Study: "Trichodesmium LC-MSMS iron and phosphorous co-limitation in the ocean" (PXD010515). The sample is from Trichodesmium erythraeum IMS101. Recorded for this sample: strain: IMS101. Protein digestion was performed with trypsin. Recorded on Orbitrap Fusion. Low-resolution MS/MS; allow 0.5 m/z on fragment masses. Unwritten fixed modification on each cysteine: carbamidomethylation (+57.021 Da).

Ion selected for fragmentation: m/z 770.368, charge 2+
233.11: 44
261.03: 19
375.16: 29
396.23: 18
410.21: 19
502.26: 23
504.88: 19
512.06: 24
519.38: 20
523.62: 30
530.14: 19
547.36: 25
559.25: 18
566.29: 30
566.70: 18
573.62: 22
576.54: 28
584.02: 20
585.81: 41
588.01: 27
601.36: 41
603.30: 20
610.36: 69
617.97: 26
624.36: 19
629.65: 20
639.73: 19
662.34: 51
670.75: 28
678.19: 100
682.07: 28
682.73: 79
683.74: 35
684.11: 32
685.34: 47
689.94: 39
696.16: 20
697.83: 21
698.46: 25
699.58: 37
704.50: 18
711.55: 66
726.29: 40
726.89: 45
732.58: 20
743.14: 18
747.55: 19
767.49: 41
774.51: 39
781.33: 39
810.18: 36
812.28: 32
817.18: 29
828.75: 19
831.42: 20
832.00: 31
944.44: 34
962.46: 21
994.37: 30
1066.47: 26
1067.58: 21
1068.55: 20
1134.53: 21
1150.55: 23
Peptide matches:
* FINVSTTDTGNENK | very likely, 90%
Elemental formula: C64H102N18O26
Matched intensity: 12%
Bonds covered: 3 of 13
Protein match: Short-chain dehydrogenase/reductase SDR (Tery_2453, Q112A9)
Protein positions: 182-195
Species: Trichodesmium erythraeum
Neutral mass: 1538.721 Da
Residues whose order the peaks leave open: F1-N3, S5-N11, E12-K14
Labelled peaks: 1066.47 is y10+, 375.16 is b3+, 1150.55 is b11+, 233.11 is a2+, 261.03 is y2+ or b2+, 662.34 is y6+ or b6+, 962.46 is b9-NH3+ or y9-NH3+, 1067.58 is y10+ iso1